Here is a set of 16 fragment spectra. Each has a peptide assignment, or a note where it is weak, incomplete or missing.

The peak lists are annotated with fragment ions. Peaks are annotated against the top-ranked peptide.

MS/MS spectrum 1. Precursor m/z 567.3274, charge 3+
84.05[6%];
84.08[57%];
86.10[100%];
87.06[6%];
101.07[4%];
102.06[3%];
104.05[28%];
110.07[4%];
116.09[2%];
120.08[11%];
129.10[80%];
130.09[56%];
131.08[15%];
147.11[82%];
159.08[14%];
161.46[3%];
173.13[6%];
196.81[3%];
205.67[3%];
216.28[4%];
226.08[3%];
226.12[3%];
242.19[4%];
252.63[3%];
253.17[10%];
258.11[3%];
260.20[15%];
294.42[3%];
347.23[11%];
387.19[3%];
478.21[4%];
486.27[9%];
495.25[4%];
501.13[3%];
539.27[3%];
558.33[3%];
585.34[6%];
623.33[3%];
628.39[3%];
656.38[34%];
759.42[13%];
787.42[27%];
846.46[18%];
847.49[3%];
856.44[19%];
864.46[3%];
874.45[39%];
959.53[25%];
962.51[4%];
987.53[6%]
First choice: no reliable match

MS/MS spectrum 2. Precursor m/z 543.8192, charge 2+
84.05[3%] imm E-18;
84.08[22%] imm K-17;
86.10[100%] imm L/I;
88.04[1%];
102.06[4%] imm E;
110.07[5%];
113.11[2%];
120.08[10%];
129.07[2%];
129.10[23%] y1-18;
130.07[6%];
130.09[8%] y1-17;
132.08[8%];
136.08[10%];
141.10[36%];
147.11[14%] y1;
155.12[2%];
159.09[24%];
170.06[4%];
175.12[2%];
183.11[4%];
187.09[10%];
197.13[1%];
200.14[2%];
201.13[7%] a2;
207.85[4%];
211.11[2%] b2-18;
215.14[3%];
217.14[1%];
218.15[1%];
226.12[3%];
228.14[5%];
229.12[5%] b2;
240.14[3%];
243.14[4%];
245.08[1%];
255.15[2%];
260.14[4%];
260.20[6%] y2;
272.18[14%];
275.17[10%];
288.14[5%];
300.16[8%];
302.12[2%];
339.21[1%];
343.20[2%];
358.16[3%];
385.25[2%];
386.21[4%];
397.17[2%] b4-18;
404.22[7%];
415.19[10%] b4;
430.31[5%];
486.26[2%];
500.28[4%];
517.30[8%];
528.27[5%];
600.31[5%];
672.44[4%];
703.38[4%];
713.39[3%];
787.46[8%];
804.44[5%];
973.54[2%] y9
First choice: IN(+0.98)GEVSIILK (prob. 98%)

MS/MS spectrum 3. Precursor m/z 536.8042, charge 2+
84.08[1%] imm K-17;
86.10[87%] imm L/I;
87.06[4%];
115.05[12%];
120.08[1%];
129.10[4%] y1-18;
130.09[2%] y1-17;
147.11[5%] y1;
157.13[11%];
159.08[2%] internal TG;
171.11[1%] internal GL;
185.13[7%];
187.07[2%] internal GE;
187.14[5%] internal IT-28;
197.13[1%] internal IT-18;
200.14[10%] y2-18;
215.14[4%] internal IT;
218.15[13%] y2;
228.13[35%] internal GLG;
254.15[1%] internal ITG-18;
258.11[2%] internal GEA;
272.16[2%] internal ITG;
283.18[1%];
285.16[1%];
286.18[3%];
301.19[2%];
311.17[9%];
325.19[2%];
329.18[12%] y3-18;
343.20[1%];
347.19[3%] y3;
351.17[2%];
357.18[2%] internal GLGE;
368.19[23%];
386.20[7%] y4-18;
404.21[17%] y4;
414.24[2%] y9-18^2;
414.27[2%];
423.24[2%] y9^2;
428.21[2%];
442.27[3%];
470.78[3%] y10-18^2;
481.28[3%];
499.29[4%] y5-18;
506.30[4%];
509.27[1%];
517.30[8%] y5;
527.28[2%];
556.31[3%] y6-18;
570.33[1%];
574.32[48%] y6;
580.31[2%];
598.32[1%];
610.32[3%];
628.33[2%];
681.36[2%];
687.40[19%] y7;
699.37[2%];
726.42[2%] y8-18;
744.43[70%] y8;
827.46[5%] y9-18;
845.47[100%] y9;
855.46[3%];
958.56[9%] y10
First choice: (+42.01)-AITGLGLGEAK isolated at M+1 (prob. 90%)

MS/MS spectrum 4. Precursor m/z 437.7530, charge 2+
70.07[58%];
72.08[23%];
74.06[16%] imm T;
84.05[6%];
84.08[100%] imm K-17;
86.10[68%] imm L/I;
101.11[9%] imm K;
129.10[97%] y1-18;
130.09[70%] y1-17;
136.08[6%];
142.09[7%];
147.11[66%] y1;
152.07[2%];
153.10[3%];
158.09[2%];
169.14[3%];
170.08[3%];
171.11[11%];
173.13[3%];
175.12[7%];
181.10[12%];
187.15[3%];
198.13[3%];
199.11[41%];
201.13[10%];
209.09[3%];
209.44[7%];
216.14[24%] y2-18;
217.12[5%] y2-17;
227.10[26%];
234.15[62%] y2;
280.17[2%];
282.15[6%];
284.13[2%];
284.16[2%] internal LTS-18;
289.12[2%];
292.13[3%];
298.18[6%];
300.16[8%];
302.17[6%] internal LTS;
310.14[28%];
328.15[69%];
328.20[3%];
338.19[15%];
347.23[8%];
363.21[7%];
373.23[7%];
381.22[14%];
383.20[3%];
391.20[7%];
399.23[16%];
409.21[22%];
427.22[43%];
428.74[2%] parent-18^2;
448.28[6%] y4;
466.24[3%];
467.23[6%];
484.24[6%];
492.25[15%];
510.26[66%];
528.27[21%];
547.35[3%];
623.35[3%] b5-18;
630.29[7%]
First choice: (+42.01)-RIDLTSK (prob. 80%); alternatively (+42.01)-RIDTLSK (prob. 15%)

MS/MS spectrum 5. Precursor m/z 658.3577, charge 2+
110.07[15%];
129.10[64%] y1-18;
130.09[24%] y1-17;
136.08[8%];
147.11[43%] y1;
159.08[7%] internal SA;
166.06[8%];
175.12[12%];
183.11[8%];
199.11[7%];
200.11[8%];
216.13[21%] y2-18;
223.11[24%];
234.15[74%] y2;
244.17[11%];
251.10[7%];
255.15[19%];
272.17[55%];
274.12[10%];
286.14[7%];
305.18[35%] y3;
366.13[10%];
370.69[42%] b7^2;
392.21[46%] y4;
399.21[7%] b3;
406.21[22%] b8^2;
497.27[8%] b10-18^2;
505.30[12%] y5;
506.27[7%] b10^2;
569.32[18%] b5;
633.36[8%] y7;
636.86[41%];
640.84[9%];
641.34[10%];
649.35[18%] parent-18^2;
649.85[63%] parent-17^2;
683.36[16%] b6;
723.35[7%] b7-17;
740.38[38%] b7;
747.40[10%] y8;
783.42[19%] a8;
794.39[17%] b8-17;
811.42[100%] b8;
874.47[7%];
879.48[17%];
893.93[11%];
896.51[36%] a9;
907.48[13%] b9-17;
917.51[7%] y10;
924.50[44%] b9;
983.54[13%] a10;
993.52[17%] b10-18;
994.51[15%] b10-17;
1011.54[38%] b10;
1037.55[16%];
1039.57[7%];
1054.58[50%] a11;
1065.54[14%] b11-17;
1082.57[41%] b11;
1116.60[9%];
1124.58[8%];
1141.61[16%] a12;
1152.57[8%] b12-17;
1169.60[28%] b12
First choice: (+42.01)-RAQ(+0.98)GINGALSASK (prob. 85%); alternatively anything else (prob. 15%)

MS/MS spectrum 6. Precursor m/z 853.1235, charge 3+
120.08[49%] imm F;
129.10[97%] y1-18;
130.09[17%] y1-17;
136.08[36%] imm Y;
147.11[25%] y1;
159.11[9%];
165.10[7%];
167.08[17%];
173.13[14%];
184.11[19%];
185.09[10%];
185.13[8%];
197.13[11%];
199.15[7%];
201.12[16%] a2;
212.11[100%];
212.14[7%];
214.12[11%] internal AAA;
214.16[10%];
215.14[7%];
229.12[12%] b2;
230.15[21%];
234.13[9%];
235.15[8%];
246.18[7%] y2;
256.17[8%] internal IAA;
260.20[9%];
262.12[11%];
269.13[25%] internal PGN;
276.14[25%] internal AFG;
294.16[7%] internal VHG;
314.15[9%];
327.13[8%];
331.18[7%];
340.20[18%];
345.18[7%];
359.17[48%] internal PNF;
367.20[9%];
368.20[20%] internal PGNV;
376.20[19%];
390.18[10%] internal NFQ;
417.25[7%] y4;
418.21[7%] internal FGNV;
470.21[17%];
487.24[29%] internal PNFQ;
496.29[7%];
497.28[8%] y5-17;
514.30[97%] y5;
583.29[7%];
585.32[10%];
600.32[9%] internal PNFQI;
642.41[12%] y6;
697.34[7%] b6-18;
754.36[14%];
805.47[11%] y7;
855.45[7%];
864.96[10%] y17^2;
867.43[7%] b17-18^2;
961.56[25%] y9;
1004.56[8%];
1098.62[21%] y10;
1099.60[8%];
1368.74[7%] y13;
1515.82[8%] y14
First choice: (+42.01)-VSPNFQIAAAFGNVHGVYKPGNVK isolated at M+1 (prob. 90%); alternatively (+42.01)-VSPN(+0.98)FQIAAAFGNVHGVYKPGNVK (prob. 5%)

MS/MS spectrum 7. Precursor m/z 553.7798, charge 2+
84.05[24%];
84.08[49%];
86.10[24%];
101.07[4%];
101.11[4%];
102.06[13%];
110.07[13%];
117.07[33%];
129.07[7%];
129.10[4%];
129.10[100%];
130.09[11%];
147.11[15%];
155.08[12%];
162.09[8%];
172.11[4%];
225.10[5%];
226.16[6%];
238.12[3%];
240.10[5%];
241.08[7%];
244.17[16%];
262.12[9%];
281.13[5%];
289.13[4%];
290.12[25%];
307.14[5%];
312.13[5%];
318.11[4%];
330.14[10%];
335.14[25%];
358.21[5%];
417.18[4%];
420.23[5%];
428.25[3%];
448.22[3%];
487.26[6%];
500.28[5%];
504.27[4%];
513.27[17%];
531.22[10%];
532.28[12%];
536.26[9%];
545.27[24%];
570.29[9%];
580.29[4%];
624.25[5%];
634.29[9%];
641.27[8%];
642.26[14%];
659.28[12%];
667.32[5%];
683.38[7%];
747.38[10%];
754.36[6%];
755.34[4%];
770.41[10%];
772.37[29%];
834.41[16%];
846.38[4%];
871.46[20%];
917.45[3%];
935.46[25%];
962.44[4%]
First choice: unknown

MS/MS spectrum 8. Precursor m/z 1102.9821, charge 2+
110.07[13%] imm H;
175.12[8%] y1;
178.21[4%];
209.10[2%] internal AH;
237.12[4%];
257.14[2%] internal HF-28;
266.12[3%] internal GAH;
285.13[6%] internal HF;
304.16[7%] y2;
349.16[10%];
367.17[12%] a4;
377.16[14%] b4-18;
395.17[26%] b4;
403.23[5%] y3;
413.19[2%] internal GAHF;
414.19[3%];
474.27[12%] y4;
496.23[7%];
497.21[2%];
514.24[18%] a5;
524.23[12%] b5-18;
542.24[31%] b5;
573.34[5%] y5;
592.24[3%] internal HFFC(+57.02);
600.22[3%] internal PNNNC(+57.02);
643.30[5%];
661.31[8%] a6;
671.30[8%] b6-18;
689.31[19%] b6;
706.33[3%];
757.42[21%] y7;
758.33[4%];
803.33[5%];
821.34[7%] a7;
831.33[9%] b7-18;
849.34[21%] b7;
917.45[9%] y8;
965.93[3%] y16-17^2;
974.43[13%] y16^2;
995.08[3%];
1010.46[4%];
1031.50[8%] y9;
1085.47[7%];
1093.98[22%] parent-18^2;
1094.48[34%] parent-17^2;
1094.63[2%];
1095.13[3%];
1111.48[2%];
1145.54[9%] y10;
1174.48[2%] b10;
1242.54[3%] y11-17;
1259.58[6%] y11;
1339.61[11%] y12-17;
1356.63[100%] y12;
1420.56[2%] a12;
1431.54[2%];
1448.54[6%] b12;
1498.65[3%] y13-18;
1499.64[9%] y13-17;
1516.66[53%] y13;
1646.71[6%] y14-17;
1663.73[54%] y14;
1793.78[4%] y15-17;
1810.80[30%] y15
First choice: EGAHFFC(+57.02)PNNNC(+57.02)PSVAVER (prob. 99%)

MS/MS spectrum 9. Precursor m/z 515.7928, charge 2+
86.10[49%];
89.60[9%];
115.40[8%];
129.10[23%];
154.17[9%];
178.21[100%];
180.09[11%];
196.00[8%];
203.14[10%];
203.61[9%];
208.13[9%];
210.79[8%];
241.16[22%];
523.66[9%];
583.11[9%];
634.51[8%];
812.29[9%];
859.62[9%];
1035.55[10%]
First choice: unidentified

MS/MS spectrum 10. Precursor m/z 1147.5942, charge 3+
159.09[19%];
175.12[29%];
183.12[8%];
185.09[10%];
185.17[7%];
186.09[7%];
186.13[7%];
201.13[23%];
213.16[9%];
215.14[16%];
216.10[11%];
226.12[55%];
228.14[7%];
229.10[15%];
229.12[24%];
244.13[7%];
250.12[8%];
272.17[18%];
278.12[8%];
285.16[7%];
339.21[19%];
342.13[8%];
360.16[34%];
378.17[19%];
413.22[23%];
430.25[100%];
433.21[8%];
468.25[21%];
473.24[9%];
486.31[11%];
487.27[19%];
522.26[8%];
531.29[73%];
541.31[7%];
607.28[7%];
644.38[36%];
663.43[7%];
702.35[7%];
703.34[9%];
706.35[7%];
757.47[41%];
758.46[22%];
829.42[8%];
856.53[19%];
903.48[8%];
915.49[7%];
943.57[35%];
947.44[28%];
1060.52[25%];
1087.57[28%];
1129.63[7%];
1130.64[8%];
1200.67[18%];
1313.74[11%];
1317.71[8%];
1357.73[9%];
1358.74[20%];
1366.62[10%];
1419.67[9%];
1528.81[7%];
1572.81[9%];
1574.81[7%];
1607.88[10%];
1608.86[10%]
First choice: no confident match

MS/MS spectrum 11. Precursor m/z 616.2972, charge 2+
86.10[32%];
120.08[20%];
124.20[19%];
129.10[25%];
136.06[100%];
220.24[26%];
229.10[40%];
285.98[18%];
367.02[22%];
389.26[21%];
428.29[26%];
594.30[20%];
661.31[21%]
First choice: no peptide assigned

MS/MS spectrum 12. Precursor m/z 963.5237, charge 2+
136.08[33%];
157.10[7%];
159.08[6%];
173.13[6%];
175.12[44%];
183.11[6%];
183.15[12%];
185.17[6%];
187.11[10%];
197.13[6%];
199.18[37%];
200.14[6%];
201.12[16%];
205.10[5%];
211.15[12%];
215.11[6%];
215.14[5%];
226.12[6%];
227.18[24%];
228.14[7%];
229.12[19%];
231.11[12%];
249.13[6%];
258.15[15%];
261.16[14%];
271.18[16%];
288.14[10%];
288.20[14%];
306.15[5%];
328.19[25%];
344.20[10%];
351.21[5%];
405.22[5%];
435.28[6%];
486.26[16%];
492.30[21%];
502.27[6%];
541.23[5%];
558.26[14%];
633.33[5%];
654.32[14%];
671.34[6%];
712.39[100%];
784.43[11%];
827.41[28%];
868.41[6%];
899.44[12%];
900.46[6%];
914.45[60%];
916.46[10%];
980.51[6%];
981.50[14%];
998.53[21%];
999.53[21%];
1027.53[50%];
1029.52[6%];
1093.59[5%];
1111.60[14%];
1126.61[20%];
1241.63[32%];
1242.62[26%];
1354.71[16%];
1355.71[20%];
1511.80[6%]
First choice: not identified

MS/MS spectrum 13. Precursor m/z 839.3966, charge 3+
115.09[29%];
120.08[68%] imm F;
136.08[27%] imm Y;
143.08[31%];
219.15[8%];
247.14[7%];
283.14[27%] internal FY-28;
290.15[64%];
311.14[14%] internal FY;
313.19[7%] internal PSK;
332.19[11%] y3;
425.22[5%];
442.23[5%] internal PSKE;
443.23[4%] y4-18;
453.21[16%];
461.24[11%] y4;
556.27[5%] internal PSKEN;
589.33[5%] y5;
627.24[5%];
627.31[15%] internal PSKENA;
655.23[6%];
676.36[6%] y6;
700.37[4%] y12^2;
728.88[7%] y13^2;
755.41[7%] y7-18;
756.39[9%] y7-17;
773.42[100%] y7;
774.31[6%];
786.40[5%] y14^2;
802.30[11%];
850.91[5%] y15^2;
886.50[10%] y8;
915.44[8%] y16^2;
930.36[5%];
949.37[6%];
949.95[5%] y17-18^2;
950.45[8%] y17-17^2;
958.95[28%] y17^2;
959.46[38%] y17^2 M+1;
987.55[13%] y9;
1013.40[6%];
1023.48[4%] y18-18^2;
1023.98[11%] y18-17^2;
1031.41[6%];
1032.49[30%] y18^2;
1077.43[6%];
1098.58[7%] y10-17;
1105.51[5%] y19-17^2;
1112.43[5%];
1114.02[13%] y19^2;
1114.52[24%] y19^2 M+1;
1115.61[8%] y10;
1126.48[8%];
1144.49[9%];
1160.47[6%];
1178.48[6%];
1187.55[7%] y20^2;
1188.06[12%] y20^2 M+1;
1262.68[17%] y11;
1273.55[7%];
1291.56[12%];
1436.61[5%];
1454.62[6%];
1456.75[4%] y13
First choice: (+42.01)-VFYFSEEDGHFQTIPSKENAK isolated at M+1 (prob. 99%)

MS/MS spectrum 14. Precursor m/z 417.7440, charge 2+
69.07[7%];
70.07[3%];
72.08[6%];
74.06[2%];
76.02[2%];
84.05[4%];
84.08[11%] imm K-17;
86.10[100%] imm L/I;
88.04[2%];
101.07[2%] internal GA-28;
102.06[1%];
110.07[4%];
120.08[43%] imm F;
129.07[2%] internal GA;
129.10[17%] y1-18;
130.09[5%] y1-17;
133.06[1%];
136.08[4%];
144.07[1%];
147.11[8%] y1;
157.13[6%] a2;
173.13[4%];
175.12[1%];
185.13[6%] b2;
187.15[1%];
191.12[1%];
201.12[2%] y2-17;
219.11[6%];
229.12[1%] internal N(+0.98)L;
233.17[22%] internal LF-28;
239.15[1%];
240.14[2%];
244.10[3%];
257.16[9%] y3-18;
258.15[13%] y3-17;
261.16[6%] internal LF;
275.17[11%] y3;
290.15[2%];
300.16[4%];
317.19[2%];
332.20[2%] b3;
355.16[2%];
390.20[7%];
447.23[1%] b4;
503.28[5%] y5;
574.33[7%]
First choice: ALFN(+0.98)LGAK (prob. 99%)

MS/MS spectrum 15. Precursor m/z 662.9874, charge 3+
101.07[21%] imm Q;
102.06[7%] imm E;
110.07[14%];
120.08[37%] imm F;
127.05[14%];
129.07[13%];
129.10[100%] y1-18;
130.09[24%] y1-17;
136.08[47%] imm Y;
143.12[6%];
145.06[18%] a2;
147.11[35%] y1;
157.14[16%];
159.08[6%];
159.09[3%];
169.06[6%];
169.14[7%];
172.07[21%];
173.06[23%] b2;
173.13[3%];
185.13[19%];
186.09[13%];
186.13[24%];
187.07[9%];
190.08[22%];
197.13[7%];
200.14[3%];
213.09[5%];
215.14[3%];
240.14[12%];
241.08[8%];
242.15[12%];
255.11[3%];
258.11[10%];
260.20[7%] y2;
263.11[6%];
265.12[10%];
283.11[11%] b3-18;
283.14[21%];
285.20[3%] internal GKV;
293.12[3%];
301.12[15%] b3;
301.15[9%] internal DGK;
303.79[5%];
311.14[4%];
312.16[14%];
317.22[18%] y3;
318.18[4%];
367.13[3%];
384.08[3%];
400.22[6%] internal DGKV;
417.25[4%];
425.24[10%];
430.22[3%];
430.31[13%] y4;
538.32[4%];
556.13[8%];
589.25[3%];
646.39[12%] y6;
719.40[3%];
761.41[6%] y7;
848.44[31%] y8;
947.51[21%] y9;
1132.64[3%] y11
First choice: N(+0.98)GQEYFDGKVSDSELGIK (prob. 90%); alternatively NGQ(+0.98)EYFDGKVSDSELGIK (prob. 5%)

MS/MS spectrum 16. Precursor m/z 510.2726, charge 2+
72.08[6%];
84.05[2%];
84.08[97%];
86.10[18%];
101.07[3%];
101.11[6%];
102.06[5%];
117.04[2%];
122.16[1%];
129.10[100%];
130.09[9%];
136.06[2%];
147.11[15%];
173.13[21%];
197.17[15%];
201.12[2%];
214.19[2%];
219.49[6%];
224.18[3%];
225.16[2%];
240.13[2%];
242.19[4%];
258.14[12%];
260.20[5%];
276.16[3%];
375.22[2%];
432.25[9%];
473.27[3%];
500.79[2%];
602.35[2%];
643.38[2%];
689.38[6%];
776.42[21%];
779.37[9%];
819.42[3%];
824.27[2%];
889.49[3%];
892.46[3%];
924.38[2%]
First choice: unidentified

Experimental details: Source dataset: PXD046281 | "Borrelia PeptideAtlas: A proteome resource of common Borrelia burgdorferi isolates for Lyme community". The analysed material came from Borreliella burgdorferi.